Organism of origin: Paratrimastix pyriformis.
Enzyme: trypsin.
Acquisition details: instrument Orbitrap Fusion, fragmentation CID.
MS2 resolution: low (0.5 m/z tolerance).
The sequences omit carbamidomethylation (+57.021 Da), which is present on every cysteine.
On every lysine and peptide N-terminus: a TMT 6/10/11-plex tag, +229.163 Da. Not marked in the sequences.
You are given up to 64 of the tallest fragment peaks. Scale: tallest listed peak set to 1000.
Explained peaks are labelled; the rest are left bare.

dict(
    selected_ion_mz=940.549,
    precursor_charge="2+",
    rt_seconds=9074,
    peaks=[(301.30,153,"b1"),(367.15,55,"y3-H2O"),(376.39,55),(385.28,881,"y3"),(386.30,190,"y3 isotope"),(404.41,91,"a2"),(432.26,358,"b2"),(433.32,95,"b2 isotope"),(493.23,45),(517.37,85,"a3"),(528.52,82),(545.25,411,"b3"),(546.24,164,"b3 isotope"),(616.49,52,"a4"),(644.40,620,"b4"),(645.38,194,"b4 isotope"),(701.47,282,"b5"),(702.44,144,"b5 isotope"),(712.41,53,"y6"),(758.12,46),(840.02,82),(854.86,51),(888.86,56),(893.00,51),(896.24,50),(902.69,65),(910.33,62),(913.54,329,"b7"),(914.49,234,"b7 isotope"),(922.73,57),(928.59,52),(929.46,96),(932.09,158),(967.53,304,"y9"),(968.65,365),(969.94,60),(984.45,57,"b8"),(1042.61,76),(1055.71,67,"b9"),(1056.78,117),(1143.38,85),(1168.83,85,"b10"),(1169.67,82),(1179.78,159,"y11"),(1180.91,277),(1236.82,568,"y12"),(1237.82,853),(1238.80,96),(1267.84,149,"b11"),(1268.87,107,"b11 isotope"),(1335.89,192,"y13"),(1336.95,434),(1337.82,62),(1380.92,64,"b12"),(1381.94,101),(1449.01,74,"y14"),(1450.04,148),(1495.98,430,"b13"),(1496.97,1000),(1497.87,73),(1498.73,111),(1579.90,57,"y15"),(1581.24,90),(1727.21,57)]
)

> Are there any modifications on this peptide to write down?
No modifications to list.

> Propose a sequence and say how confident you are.
AMLVGPDAALVIDPLR
P(correct): 99%

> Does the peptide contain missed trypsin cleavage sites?
Zero missed sites.

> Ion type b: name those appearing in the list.
b1, b2, b3, b4, b5, b7, b8, b9, b10, b11, b12 and b13.

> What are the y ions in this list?
y3, y6, y9, y11, y12, y13, y14 and y15.

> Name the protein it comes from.
Narbonolide/10-deoxymethynolide synthase PikA1 (PAPYR_8948, A0ABQ8U9J5), residues 6863 to 6878.